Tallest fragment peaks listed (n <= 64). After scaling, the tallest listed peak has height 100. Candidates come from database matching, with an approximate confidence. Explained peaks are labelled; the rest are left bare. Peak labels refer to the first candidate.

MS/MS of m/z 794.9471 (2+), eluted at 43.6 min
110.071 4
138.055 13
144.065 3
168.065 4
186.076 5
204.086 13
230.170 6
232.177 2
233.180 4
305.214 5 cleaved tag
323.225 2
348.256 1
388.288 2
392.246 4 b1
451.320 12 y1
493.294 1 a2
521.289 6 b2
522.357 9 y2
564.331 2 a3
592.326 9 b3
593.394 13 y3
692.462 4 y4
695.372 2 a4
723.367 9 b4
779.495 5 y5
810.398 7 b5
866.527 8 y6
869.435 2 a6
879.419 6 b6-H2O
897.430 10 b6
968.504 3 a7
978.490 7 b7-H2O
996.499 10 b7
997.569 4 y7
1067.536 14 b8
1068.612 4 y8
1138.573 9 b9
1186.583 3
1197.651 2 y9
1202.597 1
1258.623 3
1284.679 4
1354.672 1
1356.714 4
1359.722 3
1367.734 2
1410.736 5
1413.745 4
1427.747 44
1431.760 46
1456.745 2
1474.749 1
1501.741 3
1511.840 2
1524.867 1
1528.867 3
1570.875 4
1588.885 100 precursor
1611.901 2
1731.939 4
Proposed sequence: [TMTpro]-SEAMSSVAAK[TMTpro]
P(correct): 99%
Chemical formula: C55[13C]14H119N13[15N]4O22S
Calculated mass: 1587.8787 Da
Bonds covered: 9 of 9
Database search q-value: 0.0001
Precursor neutral mass: 1587.880 Da
Order not shown by the fragments: none

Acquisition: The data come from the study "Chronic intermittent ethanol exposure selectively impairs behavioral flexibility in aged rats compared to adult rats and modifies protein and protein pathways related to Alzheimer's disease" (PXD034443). Species: Rattus norvegicus. Sample details: material: hippocampus; time: aged (70 weeks old at start); tmt mix: ethanol gavage and water gavage rats; fraction: 3. Digested with trypsin. For these measurements the instrument was Q Exactive HF.